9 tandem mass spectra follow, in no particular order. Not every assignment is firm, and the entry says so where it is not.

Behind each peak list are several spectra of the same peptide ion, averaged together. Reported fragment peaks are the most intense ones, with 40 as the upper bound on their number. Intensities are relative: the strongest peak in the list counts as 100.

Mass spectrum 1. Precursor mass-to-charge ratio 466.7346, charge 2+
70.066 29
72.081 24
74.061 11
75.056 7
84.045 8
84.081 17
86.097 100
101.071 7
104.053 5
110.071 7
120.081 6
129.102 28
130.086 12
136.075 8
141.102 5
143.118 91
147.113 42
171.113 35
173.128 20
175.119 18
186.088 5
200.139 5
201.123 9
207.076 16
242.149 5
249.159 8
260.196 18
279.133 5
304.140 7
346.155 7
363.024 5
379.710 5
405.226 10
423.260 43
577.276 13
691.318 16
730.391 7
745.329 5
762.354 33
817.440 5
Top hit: GIANGDMVR, probability 99%
PTMs: none; Calculated monoisotopic mass: 931.4546 Da; Intensity explained: 51%; Backbone bonds with an ion: 5 of 8; From protein: Putative dimethyl sulfoxide reductase chain YnfE (ynfE, P77374)
Identified fragments: 175.119 (y1), 405.226 (y3), 577.276 (y5), 691.318 (y6), 762.354 (y7), 171.113 (b2), 242.149 (b3), 745.329 (y7-NH3), 143.118 (a2), 186.088 (int. AN), 72.081 (imm(V)), 86.097 (imm(L/I)), 104.053 (imm(M))

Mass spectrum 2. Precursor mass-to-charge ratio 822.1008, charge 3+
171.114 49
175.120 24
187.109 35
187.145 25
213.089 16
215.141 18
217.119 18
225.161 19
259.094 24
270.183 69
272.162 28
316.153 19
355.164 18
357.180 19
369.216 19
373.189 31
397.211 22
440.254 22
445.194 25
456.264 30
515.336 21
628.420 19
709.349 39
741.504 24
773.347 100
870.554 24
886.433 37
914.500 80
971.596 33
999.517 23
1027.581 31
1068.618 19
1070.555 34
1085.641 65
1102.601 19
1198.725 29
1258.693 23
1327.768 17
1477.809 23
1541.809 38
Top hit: GIVWPDAIAPFQVAILPMNM[+15.9949]HK, probability 60%; or GIVWPDAIAPFQVAILPM[+15.9949]NMHK, probability 30%
Localization is not certain.
From protein: Proline--tRNA ligase (proS, P16659)
Identified fragments for the leading candidate: 773.347 (y6), 886.433 (y7), 999.517 (y8), 1070.555 (y9), 1541.809 (y13), 171.114 (b2), 270.183 (b3), 456.264 (b4), 709.349 (y6-CH4SO), 1477.809 (y13-CH4SO), 373.189 (int. PFQ), 397.211 (int. PDAI)

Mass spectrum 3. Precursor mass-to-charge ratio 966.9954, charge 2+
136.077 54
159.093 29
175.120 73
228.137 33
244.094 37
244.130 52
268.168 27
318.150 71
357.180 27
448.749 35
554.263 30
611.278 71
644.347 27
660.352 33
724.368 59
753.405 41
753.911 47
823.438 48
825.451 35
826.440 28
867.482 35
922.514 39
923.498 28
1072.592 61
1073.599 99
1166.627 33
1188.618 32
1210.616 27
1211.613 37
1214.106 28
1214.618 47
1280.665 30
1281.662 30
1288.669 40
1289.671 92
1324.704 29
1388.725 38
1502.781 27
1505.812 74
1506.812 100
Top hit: GLM[+15.9949]LN[+0.9840]VTDPASIESVLEK, probability 60%
Identified fragments: 1072.592 (y10), 1288.669 (y12), 1502.781 (y14), 318.150 (b3), 1211.613 (b12-H2O)

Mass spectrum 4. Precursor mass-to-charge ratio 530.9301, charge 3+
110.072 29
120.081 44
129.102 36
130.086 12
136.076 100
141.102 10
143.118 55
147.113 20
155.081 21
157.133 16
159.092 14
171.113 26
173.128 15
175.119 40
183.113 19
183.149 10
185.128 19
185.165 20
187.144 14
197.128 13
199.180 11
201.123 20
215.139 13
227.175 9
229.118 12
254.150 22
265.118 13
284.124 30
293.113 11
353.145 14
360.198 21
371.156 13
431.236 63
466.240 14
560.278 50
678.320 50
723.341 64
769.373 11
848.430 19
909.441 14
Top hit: GLIDPGESVYEAANR, probability 99%
PTMs: none; Calculated monoisotopic mass: 1589.7686 Da; Intensity explained: 58%; Backbone bonds with an ion: 8 of 14; From protein: ADP compounds hydrolase NudE (nudE, P45799)
Identified fragments: 175.119 (y1), 360.198 (y3), 431.236 (y4), 560.278 (y5), 723.341 (y6), 909.441 (y8), 171.113 (b2), 769.373 (b8), 143.118 (a2), 155.081 (int. PG), 199.180 (int. LI-CO), 201.123 (int. ID-CO), 227.175 (int. LI), 229.118 (int. ID), 265.118 (int. YE-CO), 284.124 (int. PGE), 293.113 (int. YE), 371.156 (int. PGES), 136.076 (imm(Y))

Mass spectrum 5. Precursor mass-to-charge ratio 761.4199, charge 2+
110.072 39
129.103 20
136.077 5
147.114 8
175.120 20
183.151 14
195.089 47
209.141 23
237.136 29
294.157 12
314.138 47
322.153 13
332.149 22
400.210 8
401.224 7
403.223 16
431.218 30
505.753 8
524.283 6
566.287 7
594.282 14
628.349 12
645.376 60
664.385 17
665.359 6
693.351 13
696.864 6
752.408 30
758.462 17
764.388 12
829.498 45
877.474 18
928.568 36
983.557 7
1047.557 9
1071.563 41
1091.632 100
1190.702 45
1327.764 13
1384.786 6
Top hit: HGHVYVALPPLYR, probability 99%
PTMs: none; Calculated monoisotopic mass: 1520.8252 Da; Intensity explained: 80%; Backbone bonds with an ion: 9 of 12; From protein: DNA topoisomerase 4 subunit B (parE, P20083)
Identified fragments: 175.120 (y1), 645.376 (y5), 758.462 (y6), 829.498 (y7), 928.568 (y8), 1091.632 (y9), 1190.702 (y10), 1327.764 (y11), 664.385 (y11^2+), 1384.786 (y12), 195.089 (b2), 332.149 (b3), 431.218 (b4), 594.282 (b5), 693.351 (b6), 764.388 (b7), 877.474 (b8), 628.349 (y5-NH3), 314.138 (b3-H2O), 665.359 (b12-H2O^2+), 403.223 (a4), 566.287 (a5), 209.141 (int. HV-CO), 237.136 (int. HV), 294.157 (int. GHV), 110.072 (imm(H)), 136.077 (imm(Y))

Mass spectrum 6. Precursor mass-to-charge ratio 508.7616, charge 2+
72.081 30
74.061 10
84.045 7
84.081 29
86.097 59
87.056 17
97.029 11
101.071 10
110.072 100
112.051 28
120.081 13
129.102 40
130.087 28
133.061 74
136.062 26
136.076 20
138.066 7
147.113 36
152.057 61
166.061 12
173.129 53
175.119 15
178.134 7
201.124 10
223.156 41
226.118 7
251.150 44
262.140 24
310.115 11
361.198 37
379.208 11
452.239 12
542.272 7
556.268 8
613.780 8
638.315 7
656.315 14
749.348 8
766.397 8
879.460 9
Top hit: HLQYNVDK, probability 99%
PTMs: none; Calculated monoisotopic mass: 1015.5087 Da; Intensity explained: 56%; Backbone bonds with an ion: 7 of 7; From protein: Probable diguanylate cyclase DgcQ (dgcQ, P76330)
Identified fragments: 147.113 (y1), 262.140 (y2), 638.315 (y5), 879.460 (y7), 251.150 (b2), 379.208 (b3), 542.272 (b4), 656.315 (b5), 129.102 (y1-H2O), 130.087 (y1-NH3), 749.348 (y6-NH3), 223.156 (a2), 72.081 (imm(V)), 84.045 (imm(Q-NH3)), 84.081 (imm(K-NH3)), 86.097 (imm(L/I)), 87.056 (imm(N)), 101.071 (imm(Q)), 110.072 (imm(H)), 136.076 (imm(Y))

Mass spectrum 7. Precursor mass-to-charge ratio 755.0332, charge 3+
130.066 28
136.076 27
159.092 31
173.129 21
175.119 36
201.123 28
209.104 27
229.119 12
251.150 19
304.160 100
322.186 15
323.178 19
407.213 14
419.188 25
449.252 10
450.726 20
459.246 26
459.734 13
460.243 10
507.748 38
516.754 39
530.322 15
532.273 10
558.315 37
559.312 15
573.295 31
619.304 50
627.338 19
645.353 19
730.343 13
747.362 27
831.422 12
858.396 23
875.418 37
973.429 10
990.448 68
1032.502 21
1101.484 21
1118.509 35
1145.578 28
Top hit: HALHVSWSNLQDQQSIDER, probability 99%
PTMs: none; Calculated monoisotopic mass: 2262.0778 Da; Intensity explained: 94%; Backbone bonds with an ion: 17 of 18; From protein: UPF0304 protein YfbU (yfbU, P0A8W8)
Identified fragments: 175.119 (y1), 304.160 (y2), 419.188 (y3), 532.273 (y4), 619.304 (y5), 747.362 (y6), 875.418 (y7), 990.448 (y8), 1118.509 (y9), 209.104 (b2), 322.186 (b3), 459.246 (b4), 558.315 (b5), 645.353 (b6), 323.178 (b6^2+), 831.422 (b7), 459.734 (b8^2+), 1032.502 (b9), 516.754 (b9^2+), 1145.578 (b10), 573.295 (b10^2+), 730.343 (y6-NH3), 858.396 (y7-NH3), 973.429 (y8-NH3), 1101.484 (y9-NH3), 627.338 (b6-H2O), 407.213 (b7-H2O^2+), 450.726 (b8-H2O^2+), 507.748 (b9-H2O^2+), 530.322 (a5), 173.129 (int. SI-CO), 201.123 (int. SI), 229.119 (int. ID), 251.150 (int. LH), 159.092 (imm(W)), 460.243 (b8^2+ 13C), 559.312 (b5 13C)

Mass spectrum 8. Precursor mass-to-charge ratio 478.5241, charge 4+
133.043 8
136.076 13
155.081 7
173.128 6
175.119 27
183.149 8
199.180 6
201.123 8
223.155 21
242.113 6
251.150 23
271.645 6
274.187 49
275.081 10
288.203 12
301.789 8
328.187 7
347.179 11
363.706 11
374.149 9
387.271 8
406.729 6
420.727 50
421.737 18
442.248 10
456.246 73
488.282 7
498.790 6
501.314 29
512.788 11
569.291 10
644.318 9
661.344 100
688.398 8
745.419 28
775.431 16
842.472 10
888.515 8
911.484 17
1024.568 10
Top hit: HIPHGLANALLIC[+57.0215]NVIR, probability 99%
PTMs: carbamidomethylation on C13; Calculated monoisotopic mass: 1910.0673 Da; Intensity explained: 64%; Backbone bonds with an ion: 12 of 16; From protein: Bifunctional aldehyde-alcohol dehydrogenase AdhE (adhE, P0A9Q7)
Identified fragments: 175.119 (y1), 288.203 (y2), 387.271 (y3), 501.314 (y4), 661.344 (y5), 251.150 (b2), 271.645 (b5^2+), 328.187 (b6^2+), 363.706 (b7^2+), 420.727 (b8^2+), 911.484 (b9), 456.246 (b9^2+), 1024.568 (b10), 512.788 (b10^2+), 644.318 (y5-NH3), 223.155 (a2), 275.081 (int. C[+57.0215]N), 374.149 (int. C[+57.0215]NV), 133.043 (imm(C(cam)))

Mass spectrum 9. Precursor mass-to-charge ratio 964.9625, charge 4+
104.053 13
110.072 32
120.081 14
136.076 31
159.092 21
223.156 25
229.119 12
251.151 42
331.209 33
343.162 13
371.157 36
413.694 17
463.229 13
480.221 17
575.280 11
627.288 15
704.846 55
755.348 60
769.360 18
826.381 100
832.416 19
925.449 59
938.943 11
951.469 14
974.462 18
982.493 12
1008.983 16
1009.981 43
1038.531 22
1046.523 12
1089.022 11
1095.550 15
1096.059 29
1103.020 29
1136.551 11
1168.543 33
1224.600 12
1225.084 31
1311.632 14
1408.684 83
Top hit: HLNDFQPVGQLTGC[+57.0215]THAAAWMLPSGELVGGHEDVGR, probability 99%
PTMs: carbamidomethylation on C14; Calculated monoisotopic mass: 3855.8210 Da; Intensity explained: 85%; Backbone bonds with an ion: 20 of 35; From protein: Sulfur carrier protein FdhD (fdhD, P32177)
Identified fragments: 331.209 (y3), 575.280 (y5), 769.360 (y7), 826.381 (y8), 413.694 (y8^2+), 925.449 (y9), 463.229 (y9^2+), 1038.531 (y10), 1224.600 (y12), 1311.632 (y13), 1408.684 (y14), 704.846 (y14^2+), 251.151 (b2), 480.221 (b4), 627.288 (b5), 755.348 (b6), 951.469 (b8), 1136.551 (b10), 938.943 (b17^2+), 974.462 (b18^2+), 1009.981 (b19^2+), 1103.020 (b20^2+), 1168.543 (b21^2+), 1225.084 (b22^2+), 223.156 (a2), 343.162 (int. LND), 371.157 (int. PSGE), 104.053 (imm(M)), 110.072 (imm(H)), 120.081 (imm(F)), 159.092 (imm(W))

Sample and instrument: Sample species: Escherichia coli. The data were collected using HCD fragmentation.